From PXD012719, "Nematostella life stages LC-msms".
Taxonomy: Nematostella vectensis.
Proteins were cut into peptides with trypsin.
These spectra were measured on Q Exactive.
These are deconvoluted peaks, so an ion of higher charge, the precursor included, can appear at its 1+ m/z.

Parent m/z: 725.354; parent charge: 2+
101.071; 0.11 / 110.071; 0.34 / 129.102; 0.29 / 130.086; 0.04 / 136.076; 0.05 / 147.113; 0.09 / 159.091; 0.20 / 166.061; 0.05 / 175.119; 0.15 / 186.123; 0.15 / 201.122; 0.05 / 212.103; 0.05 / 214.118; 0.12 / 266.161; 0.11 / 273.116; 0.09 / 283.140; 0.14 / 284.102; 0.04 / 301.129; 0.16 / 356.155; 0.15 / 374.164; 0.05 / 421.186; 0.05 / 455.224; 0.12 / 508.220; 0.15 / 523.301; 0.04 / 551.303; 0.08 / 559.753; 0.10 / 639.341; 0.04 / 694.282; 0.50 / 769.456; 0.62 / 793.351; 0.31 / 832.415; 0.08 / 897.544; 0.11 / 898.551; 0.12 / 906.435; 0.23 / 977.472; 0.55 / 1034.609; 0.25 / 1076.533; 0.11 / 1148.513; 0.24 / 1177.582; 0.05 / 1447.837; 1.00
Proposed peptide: SGQTVALVGESGC[+57.0215]GK [near certain, 99%]
PTMs: carbamidomethylation on C13 | Theoretical neutral mass: 1448.6929 Da | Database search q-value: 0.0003 | Observed mass: 1448.693 Da | Order not fixed by the main ion series: S1-Q3, G9-E10, G12-G14
Peak labels:
101.071; 0.11 [immonium Q] / 110.071; 0.34 [unassigned] / 129.102; 0.29 [y1-H2O] / 130.086; 0.04 [y1-NH3] / 136.076; 0.05 [unassigned] / 147.113; 0.09 [y1] / 159.091; 0.20 [unassigned] / 166.061; 0.05 [unassigned] / 175.119; 0.15 [unassigned] / 186.123; 0.15 [y2-H2O] / 201.122; 0.05 [unassigned] / 212.103; 0.05 [unassigned] / 214.118; 0.12 [unassigned] / 266.161; 0.11 [unassigned] / 273.116; 0.09 [b3] / 283.140; 0.14 [unassigned] / 284.102; 0.04 [unassigned] / 301.129; 0.16 [unassigned] / 356.155; 0.15 [b4-H2O] / 374.164; 0.05 [b4] / 421.186; 0.05 [y4] / 455.224; 0.12 [b5-H2O] / 508.220; 0.15 [y5] / 523.301; 0.04 [unassigned] / 551.303; 0.08 [unassigned] / 559.753; 0.10 [unassigned] / 639.341; 0.04 [b7-H2O] / 694.282; 0.50 [y7] / 769.456; 0.62 [unassigned] / 793.351; 0.31 [y8] / 832.415; 0.08 [unassigned] / 897.544; 0.11 [unassigned] / 898.551; 0.12 [unassigned] / 906.435; 0.23 [y9] / 977.472; 0.55 [y10] / 1034.609; 0.25 [unassigned] / 1076.533; 0.11 [y11] / 1148.513; 0.24 [unassigned] / 1177.582; 0.05 [y12] / 1447.837; 1.00 [unassigned]